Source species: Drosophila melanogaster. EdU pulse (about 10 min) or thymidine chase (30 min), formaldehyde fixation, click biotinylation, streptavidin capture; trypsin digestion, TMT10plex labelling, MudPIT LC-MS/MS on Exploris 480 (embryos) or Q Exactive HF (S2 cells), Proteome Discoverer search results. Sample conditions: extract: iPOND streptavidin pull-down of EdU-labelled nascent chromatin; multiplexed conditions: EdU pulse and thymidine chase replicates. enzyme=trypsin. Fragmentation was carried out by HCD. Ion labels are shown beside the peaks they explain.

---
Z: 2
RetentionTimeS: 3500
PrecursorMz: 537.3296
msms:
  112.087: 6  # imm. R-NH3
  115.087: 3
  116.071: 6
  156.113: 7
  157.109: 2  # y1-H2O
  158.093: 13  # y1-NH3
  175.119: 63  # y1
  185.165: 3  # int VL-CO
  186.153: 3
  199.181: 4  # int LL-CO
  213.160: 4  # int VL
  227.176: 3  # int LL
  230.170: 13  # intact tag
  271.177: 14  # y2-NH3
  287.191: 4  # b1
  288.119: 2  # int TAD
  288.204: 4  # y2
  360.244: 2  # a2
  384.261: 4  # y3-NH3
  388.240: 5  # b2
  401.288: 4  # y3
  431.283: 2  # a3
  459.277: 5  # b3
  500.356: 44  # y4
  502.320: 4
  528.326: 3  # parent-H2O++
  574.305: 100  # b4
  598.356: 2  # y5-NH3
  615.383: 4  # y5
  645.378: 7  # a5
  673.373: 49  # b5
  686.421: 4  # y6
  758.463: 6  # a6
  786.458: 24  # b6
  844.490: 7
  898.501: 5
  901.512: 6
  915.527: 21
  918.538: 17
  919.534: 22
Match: (tmt)-GTADVLLR
Match confidence: 99%
Modified residues: a TMT 6/10/11-plex tag on the N-terminus; Molecular formula: C44[13C]4H85N12[15N]O14; Calculated mass: 1072.6443 Da; Cleavages seen: 7 of 7; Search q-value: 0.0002; From protein: Mitochondrial 2-oxoglutarate/malate carrier protein (Dmel\CG1907, Q9VAJ9); Residues: 258-265